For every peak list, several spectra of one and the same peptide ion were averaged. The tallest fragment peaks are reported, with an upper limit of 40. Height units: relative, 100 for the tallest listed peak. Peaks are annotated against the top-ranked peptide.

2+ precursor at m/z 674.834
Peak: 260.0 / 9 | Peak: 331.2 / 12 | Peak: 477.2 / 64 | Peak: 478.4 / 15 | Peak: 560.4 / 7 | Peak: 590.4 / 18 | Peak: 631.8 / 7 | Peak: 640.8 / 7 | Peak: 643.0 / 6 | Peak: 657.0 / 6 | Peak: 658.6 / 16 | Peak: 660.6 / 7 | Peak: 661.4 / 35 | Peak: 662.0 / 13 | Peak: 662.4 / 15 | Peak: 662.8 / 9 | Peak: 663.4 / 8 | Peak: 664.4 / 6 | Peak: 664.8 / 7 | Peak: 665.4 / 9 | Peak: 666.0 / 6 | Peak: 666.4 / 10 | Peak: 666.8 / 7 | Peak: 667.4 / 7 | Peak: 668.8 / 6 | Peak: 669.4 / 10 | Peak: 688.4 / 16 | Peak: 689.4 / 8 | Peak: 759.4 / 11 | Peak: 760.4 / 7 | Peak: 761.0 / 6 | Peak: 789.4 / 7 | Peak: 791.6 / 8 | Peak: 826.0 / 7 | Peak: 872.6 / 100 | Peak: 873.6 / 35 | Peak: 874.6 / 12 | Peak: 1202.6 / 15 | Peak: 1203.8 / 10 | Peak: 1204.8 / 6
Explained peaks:
y2 +LQ	260.0
y4 +GC(cam)	477.2
y5 +I	590.4
y6 +A	661.4
y7 +Q	789.4
b5	560.4
b6 +Q	688.4
b7 +A	759.4
b8 +I	872.6
b11 +GC(cam)L	1202.6
y4 13C	478.4
b6 13C	689.4
b7 13C	760.4
b8 13C	873.6
Match: LEGM(ox)LQAIGC(cam)LQ, confident, 99%
PTMs: oxidation on M4 and carbamidomethylation on C10
Explained intensity: 61%
Order not fixed by the main ion series: L1-L5, G9-C10

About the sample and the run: The sample is from Danio rerio. The fragmentation method was CID. The fragment scans are low resolution (about ±0.5 m/z).